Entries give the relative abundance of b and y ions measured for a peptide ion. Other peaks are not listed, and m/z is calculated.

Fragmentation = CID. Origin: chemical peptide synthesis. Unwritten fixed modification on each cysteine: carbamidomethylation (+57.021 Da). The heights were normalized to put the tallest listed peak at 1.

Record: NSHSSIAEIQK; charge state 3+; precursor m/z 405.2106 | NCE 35
mz: 147.113; I: 0.07; assignment: y1
mz: 194.631; I: 0.01; assignment: y3++
mz: 202.082; I: 0.02; assignment: b2
mz: 213.590; I: 0.01; assignment: b4++
mz: 257.106; I: 0.03; assignment: b5++
mz: 259.153; I: 0.05; assignment: y4++
mz: 275.171; I: 0.06; assignment: y2
mz: 294.671; I: 0.65; assignment: y5++
mz: 313.648; I: 0.29; assignment: b6++
mz: 339.141; I: 0.02; assignment: b3
mz: 349.167; I: 0.14; assignment: b7++
mz: 351.213; I: 0.19; assignment: y6++
mz: 388.255; I: 0.48; assignment: y3
mz: 394.729; I: 0.05; assignment: y7++
mz: 413.688; I: 0.05; assignment: b8++
mz: 438.245; I: 0.01; assignment: y8++
mz: 470.230; I: 0.11; assignment: b9++
mz: 506.775; I: 0.04; assignment: y9++
mz: 513.205; I: 0.14; assignment: b5
mz: 517.298; I: 0.61; assignment: y4
mz: 534.259; I: 0.06; assignment: b10++
mz: 550.291; I: 0.12; assignment: y10++
mz: 588.335; I: 1.00; assignment: y5
mz: 626.289; I: 0.27; assignment: b6
mz: 697.326; I: 0.07; assignment: b7
mz: 701.419; I: 0.03; assignment: y6
mz: 826.369; I: 0.04; assignment: b8

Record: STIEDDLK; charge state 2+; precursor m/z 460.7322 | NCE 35
mz: 147.113; I: 0.04; assignment: y1
mz: 189.087; I: 0.27; assignment: b2
mz: 245.629; I: 0.01; assignment: y4++
mz: 260.197; I: 0.23; assignment: y2
mz: 302.171; I: 0.04; assignment: b3
mz: 310.150; I: 0.02; assignment: y5++
mz: 366.692; I: 0.24; assignment: y6++
mz: 375.224; I: 0.04; assignment: y3
mz: 417.216; I: 0.07; assignment: y7++
mz: 431.214; I: 0.07; assignment: b4
mz: 490.251; I: 0.08; assignment: y4
mz: 546.241; I: 0.03; assignment: b5
mz: 619.293; I: 0.45; assignment: y5
mz: 661.268; I: 0.12; assignment: b6
mz: 732.377; I: 1.00; assignment: y6
mz: 774.352; I: 0.04; assignment: b7
mz: 833.425; I: 0.02; assignment: y7

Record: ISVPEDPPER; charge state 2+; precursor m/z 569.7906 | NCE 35
mz: 175.119; I: 0.02; assignment: y1
mz: 201.123; I: 0.03; assignment: b2
mz: 300.192; I: 0.05; assignment: b3
mz: 397.245; I: 0.01; assignment: b4
mz: 401.214; I: 0.01; assignment: y3
mz: 420.198; I: 0.89; assignment: y7++
mz: 469.733; I: 0.35; assignment: y8++
mz: 498.267; I: 0.37; assignment: y4
mz: 513.249; I: 0.04; assignment: y9++
mz: 526.287; I: 0.05; assignment: b5
mz: 613.294; I: 0.05; assignment: y5
mz: 641.314; I: 0.20; assignment: b6
mz: 738.367; I: 0.02; assignment: b7
mz: 742.337; I: 0.04; assignment: y6
mz: 839.389; I: 1.00; assignment: y7
mz: 938.458; I: 0.05; assignment: y8
mz: 964.462; I: 0.02; assignment: b9
mz: 1025.490; I: 0.02; assignment: y9

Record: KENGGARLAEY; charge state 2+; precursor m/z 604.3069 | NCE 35
mz: 182.081; I: 0.04; assignment: y1
mz: 258.145; I: 0.06; assignment: b2
mz: 311.124; I: 0.02; assignment: y2
mz: 357.188; I: 0.04; assignment: b7++
mz: 361.695; I: 0.04; assignment: y6++
mz: 372.188; I: 0.04; assignment: b3
mz: 382.161; I: 0.02; assignment: y3
mz: 413.730; I: 0.05; assignment: b8++
mz: 449.249; I: 0.21; assignment: b9++
mz: 486.231; I: 0.02; assignment: b5
mz: 495.245; I: 0.06; assignment: y4
mz: 513.770; I: 1.00; assignment: b10++
mz: 540.259; I: 0.02; assignment: y10++
mz: 557.268; I: 0.02; assignment: b6
mz: 651.346; I: 0.07; assignment: y5
mz: 713.369; I: 0.07; assignment: b7
mz: 722.383; I: 0.07; assignment: y6
mz: 779.405; I: 0.16; assignment: y7
mz: 826.453; I: 0.05; assignment: b8
mz: 836.426; I: 0.37; assignment: y8
mz: 897.490; I: 0.12; assignment: b9
mz: 950.469; I: 0.95; assignment: y9
mz: 1026.533; I: 0.06; assignment: b10
mz: 1079.512; I: 0.88; assignment: y10

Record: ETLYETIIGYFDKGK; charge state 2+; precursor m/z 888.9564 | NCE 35
mz: 332.229; I: 0.10; assignment: y3
mz: 344.182; I: 0.03; assignment: b3
mz: 447.256; I: 0.05; assignment: y4
mz: 507.245; I: 0.04; assignment: b4
mz: 571.316; I: 0.02; assignment: y10++
mz: 594.325; I: 0.12; assignment: y5
mz: 635.838; I: 0.03; assignment: y11++
mz: 636.288; I: 0.05; assignment: b5
mz: 717.369; I: 0.19; assignment: y12++
mz: 737.335; I: 0.04; assignment: b6
mz: 757.388; I: 0.14; assignment: y6
mz: 773.911; I: 0.23; assignment: y13++
mz: 787.393; I: 0.02; assignment: b13++
mz: 814.409; I: 1.00; assignment: y7
mz: 815.904; I: 0.46; assignment: b14++
mz: 824.435; I: 0.12; assignment: y14++
mz: 850.419; I: 0.07; assignment: b7
mz: 927.493; I: 0.68; assignment: y8
mz: 963.503; I: 0.05; assignment: b8
mz: 1020.525; I: 0.02; assignment: b9
mz: 1040.578; I: 0.21; assignment: y9
mz: 1141.625; I: 0.39; assignment: y10
mz: 1183.588; I: 0.03; assignment: b10
mz: 1270.668; I: 0.25; assignment: y11
mz: 1330.656; I: 0.01; assignment: b11
mz: 1433.731; I: 0.12; assignment: y12
mz: 1445.683; I: 0.02; assignment: b12
mz: 1546.815; I: 0.02; assignment: y13
mz: 1630.800; I: 0.02; assignment: b14